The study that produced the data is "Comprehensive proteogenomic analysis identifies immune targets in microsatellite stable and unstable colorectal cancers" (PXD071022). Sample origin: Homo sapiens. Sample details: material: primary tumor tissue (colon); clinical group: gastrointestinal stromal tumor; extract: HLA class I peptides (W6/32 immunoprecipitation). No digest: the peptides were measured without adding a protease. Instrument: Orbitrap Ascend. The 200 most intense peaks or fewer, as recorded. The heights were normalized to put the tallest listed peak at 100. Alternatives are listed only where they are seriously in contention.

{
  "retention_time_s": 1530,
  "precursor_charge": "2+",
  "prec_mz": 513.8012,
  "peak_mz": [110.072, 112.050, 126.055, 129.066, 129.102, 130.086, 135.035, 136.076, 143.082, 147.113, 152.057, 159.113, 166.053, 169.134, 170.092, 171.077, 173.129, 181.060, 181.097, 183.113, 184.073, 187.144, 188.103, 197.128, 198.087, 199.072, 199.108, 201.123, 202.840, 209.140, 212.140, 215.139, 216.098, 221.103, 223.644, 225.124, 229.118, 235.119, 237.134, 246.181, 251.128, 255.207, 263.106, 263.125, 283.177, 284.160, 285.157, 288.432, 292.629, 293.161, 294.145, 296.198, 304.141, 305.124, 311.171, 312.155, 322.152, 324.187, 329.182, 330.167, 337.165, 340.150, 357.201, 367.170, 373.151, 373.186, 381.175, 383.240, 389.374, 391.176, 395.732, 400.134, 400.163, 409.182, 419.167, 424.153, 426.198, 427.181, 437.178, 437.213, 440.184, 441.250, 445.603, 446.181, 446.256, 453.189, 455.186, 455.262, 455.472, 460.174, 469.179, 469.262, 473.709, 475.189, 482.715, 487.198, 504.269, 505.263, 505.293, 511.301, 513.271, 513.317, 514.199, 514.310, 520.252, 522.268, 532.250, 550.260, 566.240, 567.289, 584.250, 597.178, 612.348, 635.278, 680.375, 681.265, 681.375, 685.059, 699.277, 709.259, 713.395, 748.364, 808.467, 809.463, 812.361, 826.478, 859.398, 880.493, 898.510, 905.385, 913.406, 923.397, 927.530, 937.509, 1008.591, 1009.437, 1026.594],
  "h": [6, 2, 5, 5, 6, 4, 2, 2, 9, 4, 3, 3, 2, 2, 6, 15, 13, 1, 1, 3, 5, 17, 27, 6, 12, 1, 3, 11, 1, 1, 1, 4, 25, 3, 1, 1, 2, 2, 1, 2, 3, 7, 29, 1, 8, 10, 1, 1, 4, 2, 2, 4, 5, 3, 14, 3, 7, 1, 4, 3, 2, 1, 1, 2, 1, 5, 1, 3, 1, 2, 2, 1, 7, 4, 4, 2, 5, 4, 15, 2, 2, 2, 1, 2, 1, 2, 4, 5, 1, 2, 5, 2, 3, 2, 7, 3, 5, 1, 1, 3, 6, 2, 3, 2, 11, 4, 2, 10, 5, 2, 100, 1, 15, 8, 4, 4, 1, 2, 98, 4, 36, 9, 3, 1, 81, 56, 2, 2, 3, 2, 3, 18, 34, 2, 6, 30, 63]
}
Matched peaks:
110.07	immonium H
129.10	y1-H2O
130.09	y1-NH3
147.11	y1
173.13	a2
183.11	b2-H2O
201.12	b2
246.18	y2
296.20	b3-H2O
357.20	y6++
383.24	y3
455.26	y8-H2O++
505.29	prec-NH3++
511.30	y4
612.35	y5
713.40	y6
808.47	y7-H2O
826.48	y7
880.49	b8
927.53	y8
1026.59	prec
Match: VTLTTQHVK
ID confidence: 0.99
Next best: -
Modifications: none
Molecular formula: C45H79N13O14
Precursor mass error: +0.9 ppm
Share of listed intensity explained: 25%
Cleavages seen: 8 of 8
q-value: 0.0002
Protein match: Microtubule-actin cross-linking factor 1, isoforms 1/2/3/4/5 (MACF1, Q9UPN3)
Residues whose order the peaks leave open: none
Probable co-eluting peptide: NTIDPSHPM[Oxidation] [z=2] - y1 166.05, b2 216.10, y2 263.11, b3 329.18, y3 400.16, y4 487.20, y5 584.25, y6 699.28, y7 812.36, y8 913.41